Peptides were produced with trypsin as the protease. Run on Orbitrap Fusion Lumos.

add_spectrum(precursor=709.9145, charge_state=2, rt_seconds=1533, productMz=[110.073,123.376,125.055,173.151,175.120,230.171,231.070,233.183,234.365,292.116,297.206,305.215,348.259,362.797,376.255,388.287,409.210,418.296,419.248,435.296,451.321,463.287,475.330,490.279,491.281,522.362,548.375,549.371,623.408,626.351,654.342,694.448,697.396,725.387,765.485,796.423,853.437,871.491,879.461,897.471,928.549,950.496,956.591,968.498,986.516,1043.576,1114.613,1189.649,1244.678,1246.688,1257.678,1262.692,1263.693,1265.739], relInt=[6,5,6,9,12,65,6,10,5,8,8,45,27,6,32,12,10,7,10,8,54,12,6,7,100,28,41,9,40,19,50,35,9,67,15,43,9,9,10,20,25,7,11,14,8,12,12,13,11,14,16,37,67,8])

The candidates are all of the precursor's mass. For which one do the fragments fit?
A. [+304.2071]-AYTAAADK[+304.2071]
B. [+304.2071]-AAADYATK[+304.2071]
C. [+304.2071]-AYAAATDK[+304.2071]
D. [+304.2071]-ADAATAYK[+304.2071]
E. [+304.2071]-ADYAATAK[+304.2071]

The answer is E, [+304.2071]-ADYAATAK[+304.2071]. A count of matched b and y ions gives 4 for A, 6 for B, 4 for C, 6 for D and 14 for E.

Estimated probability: 0.99
Matched peaks: cleaved tag = 305.215; a1 = 348.259; b1 = 376.255; y1 = 451.321; a2 = 463.287; b2 = 491.281; y2 = 522.362; y3 = 623.408; a3 = 626.351; b3 = 654.342; y4 = 694.448; b4 = 725.387; y5 = 765.485; b5 = 796.423; b6-18 = 879.461; b6 = 897.471; y6 = 928.549; b7-18 = 950.496; b7 = 968.498; y7 = 1043.576